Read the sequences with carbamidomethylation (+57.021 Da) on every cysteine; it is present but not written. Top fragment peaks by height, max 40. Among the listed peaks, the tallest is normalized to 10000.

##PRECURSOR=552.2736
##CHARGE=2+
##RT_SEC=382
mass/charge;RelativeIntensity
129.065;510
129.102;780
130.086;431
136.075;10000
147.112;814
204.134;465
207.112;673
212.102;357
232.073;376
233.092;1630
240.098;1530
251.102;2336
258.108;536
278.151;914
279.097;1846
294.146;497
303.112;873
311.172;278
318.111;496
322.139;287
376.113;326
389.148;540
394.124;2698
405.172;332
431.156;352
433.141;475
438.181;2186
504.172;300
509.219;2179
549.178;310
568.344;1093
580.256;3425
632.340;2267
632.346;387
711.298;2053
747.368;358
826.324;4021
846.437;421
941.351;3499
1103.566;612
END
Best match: EQVDPLQM[Oxidation]K [90%]
Formula: C46H78N12O17S | Theoretical neutral mass: 1102.5329 Da | Mass error: -0.2 ppm | Matched intensity: 13% | Cleavages seen: 5 of 8 | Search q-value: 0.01 | Observed mass: 1102.533 Da
What each peak is: 129.102 y1-H2O, 130.086 y1-NH3, 147.112 y1, 240.098 b2-H2O, 258.108 b2, 294.146 y2, 568.344 y5-CH4SO, 632.346 y5, 747.368 y6, 846.437 y7

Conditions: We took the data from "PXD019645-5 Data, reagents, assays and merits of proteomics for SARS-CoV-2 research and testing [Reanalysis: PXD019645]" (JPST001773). Peptides were produced with trypsin as the protease. MS used: Orbitrap Fusion Lumos.